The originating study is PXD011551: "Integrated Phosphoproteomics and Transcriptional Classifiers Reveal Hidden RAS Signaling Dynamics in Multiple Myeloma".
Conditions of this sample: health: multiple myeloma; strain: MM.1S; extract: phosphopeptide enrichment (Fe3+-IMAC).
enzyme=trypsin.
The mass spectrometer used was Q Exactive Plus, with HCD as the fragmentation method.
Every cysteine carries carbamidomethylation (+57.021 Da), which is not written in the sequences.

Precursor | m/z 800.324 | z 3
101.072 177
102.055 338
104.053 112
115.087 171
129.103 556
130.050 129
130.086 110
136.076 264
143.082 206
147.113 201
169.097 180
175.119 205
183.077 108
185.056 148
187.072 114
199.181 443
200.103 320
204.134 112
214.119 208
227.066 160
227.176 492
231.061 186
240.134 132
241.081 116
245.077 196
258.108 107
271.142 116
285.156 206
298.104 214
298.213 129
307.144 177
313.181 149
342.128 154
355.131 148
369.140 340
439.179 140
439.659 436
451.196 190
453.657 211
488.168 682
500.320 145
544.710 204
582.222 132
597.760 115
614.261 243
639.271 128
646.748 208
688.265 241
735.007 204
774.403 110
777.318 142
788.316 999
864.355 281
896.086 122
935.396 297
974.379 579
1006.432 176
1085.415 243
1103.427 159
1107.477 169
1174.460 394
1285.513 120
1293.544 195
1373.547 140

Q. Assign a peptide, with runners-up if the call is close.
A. RRS[+79.9663]S[+79.9663]CVSLGETAASYYGSCK (strong)

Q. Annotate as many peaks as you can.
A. Imm-E (102.055) | y1-H2O (129.103) | y1-NH3 (130.086) | Imm-Y (136.076) | y1 (147.113) | y2 (307.144) | b5-H3PO4^2 (355.131) | y4 (451.196) | b6^2 (453.657) | b7-H2O^2 (488.168) | b8-H2O^2 (544.710) | b9^2 (582.222) | b10-H3PO4^2 (597.760) | y5 (614.261) | b10^2 (646.748) | b11-H2O^2 (688.265) | y6 (777.318) | y7 (864.355) | y8 (935.396) | y9 (1006.432) | y10 (1107.477) | y12 (1293.544)

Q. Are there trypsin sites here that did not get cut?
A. 2 missed, following R1 and R2.

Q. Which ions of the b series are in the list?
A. b6, b9 and b10.